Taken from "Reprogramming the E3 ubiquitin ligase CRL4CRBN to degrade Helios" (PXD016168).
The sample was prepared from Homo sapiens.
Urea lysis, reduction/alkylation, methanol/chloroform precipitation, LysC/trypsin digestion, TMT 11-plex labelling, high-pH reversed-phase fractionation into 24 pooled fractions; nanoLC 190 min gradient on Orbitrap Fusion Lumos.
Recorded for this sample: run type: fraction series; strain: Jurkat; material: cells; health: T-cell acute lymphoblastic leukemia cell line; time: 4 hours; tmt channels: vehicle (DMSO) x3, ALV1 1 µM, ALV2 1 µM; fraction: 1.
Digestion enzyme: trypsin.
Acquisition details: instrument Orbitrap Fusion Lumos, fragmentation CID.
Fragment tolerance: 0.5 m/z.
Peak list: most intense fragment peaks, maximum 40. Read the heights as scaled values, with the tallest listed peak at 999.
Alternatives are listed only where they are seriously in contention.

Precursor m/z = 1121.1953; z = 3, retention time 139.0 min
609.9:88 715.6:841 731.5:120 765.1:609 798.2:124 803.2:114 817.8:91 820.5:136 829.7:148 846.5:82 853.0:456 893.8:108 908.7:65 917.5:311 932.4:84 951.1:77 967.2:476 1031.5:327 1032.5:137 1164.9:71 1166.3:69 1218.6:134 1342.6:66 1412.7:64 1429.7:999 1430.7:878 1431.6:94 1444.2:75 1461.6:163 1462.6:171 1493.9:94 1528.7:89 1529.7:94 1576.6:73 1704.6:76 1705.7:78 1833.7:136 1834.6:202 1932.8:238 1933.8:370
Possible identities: {"(tmt)-ADEEEEVSDEVDGAEVPNPDSVTDDLK(tmt)": "90%"}
Chemical formula: C134[13C]8H223N31[15N]2O60
Precursor mass error: +0.6 ppm
Explained intensity: 87%
Bond coverage: 12 of 26
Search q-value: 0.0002
Precursor neutral mass: 3360.564 Da
Residues whose order the peaks leave open: A1-E5, S8-V11, P17-N18, P19-V22, T23-L26
Peak annotations:
820.5 → y5+
1218.6 → y9+
609.9 → y9++
1429.7 → y11+
715.6 → y11++
1528.7 → y12+
765.1 → y12++
829.7 → y13++
893.8 → y15++
951.1 → y16++
1166.3 → y20++
803.2 → b5+
932.4 → b6+
1031.5 → b7+
1461.6 → b11+
731.5 → b11++
1576.6 → b12+
817.8 → b13++
1704.6 → b14+
853.0 → b14++
1833.7 → b15+
917.5 → b15++
1932.8 → b16+
967.2 → b16++
1493.9 → b26++
1412.7 → y11-NH3+
1032.5 → b7+ iso1
1430.7 → y11+ iso1
1462.6 → b11+ iso1
1529.7 → y12+ iso1
1705.7 → b14+ iso1